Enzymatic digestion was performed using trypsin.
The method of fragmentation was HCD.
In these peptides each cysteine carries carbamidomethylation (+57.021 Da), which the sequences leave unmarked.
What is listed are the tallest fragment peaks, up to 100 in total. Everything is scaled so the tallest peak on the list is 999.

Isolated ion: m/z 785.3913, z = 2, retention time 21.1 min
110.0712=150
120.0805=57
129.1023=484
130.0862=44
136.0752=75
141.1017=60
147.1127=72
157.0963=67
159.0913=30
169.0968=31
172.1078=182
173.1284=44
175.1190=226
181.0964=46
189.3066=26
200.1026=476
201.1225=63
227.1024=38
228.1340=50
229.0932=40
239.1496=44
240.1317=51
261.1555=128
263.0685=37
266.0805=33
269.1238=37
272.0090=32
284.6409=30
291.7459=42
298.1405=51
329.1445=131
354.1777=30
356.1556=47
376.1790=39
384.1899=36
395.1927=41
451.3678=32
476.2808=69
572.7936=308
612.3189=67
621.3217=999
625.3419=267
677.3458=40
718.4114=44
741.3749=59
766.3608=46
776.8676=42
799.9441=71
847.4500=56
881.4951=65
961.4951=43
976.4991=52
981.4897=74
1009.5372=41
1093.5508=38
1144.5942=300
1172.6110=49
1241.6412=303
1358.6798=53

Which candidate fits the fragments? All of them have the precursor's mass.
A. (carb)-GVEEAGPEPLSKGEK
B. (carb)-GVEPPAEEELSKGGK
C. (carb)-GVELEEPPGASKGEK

B. Matching the b and y ions to the spectrum gives 5 for A, 12 for B and 5 for C.

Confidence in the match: confident, 99%
Fragment assignments: 129.1023 -> y1-H2O, 130.0862 -> y1-NH3, 141.1017 -> internal PA-CO, 147.1127 -> y1, 169.0968 -> internal PA, 172.1078 -> a2, 173.1284 -> internal LS-CO, 200.1026 -> b2, 201.1225 -> internal LS, 227.1024 -> internal EP, 261.1555 -> y3, 298.1405 -> internal PAE, 329.1445 -> b3, 395.1927 -> internal EPPA, 476.2808 -> y5, 572.7936 -> y11^2+, 612.3189 -> y12-H2O^2+, 621.3217 -> y12^2+, 718.4114 -> y7, 776.8676 -> parent-NH3^2+, 847.4500 -> y8, 976.4991 -> y9, 1144.5942 -> y11, 1241.6412 -> y12